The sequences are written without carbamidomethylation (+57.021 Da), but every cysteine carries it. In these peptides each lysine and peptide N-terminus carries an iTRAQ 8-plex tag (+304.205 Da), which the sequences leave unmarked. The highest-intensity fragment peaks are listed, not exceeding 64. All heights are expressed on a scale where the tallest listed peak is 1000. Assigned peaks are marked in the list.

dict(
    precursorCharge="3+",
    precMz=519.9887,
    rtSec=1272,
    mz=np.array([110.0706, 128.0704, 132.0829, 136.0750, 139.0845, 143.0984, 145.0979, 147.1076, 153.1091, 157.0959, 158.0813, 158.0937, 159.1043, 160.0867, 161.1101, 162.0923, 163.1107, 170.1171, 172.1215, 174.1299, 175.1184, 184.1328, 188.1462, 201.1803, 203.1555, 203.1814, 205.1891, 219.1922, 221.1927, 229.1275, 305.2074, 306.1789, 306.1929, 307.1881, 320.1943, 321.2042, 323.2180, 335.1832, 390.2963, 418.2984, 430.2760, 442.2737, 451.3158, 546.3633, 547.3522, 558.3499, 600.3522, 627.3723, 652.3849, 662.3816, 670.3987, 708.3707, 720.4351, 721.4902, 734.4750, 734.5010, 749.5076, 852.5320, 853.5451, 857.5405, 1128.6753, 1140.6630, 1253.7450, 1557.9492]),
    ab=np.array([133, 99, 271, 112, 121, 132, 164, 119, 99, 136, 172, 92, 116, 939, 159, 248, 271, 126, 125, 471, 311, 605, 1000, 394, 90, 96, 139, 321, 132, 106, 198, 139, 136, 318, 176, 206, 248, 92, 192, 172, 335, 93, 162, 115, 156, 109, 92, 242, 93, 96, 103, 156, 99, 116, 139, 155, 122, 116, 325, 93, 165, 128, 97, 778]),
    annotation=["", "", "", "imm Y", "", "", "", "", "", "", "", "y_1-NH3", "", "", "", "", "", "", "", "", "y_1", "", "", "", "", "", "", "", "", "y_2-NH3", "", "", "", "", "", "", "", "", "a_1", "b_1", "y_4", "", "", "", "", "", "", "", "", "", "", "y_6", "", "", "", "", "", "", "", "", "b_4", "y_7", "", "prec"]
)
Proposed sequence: IKYDAIAR [90%]
Mods: only the fixed ones | Error: -3.7 ppm | Matched intensity: 19% | Backbone bonds with an ion: 4 of 7 | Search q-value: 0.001 | Protein's organism: Mus musculus | Precursor neutral mass: 1556.944 Da

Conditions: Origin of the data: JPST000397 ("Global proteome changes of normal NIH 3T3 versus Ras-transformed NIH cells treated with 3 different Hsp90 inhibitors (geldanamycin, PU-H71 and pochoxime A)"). Species: Mus musculus. Cell pellets after 24 h inhibitor or DMSO treatment; tryptic digestion, iTRAQ 8-plex labelling, peptide fractionation, LC-MS/MS on TripleTOF 5600, quantification with ProteinPilot. Sample conditions: material: cultured fibroblast cells; time: 24 h treatment; medium: DMEM with 10% fetal bovine serum; mixed in run: normal NIH-3T3 and Ras-transformed NIH-3T3 cells treated with vehicle (DMSO), geldanamycin, PU-H71 or pochoxime A. Enzyme: trypsin. The peptides were measured on TripleTOF 5600.